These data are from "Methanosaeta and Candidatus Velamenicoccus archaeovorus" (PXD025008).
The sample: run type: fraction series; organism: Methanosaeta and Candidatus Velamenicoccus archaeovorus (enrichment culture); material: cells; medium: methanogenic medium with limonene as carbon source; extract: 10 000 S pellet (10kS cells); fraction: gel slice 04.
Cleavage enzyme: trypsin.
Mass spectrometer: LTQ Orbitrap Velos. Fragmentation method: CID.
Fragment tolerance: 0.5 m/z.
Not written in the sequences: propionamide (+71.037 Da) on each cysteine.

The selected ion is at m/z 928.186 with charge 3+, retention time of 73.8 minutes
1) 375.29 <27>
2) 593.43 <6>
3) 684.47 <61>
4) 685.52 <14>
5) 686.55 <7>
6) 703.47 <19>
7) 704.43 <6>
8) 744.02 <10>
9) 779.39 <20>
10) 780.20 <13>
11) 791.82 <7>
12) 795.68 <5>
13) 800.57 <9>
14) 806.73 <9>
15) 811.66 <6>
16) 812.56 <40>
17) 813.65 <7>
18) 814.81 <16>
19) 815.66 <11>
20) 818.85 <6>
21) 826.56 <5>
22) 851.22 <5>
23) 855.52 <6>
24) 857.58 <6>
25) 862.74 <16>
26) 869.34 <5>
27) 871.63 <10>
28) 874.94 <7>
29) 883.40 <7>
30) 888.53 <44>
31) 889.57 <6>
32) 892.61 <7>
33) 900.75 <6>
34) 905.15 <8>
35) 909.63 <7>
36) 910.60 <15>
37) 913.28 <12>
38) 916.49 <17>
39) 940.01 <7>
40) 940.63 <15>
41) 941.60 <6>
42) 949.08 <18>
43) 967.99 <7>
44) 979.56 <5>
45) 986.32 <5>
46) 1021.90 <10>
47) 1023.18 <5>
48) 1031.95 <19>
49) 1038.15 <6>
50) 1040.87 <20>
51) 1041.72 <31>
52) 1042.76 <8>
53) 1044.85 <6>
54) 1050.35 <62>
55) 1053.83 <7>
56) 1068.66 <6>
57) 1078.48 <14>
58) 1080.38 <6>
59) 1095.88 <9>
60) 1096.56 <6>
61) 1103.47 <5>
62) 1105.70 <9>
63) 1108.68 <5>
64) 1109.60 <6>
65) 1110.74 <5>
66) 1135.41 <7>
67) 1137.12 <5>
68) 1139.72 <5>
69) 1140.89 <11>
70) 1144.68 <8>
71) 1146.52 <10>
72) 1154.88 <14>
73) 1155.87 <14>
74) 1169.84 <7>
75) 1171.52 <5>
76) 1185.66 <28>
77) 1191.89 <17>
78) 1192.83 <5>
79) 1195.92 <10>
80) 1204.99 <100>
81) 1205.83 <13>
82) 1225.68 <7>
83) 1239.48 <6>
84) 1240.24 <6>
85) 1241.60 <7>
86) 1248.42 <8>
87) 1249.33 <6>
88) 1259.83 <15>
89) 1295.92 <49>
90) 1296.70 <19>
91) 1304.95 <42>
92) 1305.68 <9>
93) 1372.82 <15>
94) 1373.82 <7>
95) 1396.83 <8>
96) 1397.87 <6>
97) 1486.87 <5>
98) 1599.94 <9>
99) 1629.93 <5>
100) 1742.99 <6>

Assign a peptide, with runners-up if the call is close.
LVFSQQPSSTAIINAALTQQPIVSIR
Certainty: very high, 99%
Alternative assignments: none

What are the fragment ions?
y3 = 375.29; y6 = 684.47; y7 = 812.56; y8 = 940.63; y9 = 1041.72; y10 = 1154.88; y11 = 1225.68; y17++ = 905.15; y20++ = 1040.87; b6 = 703.47; b7 = 800.57; b12 = 1259.83; b13 = 1372.82; b14 = 1486.87; b14++ = 744.02; b15++ = 779.39; b16++ = 814.81; b17++ = 871.63; b19++ = 986.32; b20++ = 1050.35; b23++ = 1204.99; b24++ = 1248.42; b25++ = 1304.95; y21-H2O++ = 1095.88; b17-H2O++ = 862.74; b18-H2O++ = 913.28; b23-H2O++ = 1195.92; b25-H2O++ = 1295.92; b11 or b22-H2O++ = 1146.52; y6 isotope = 685.52; b6 isotope = 704.43; y7 isotope = 813.65; y8 isotope = 941.60; y9 isotope = 1042.76; b13 isotope = 1373.82

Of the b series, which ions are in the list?
b6, b7, b12, b13, b14, b15, b16, b17, b19, b20, b23, b24 and b25.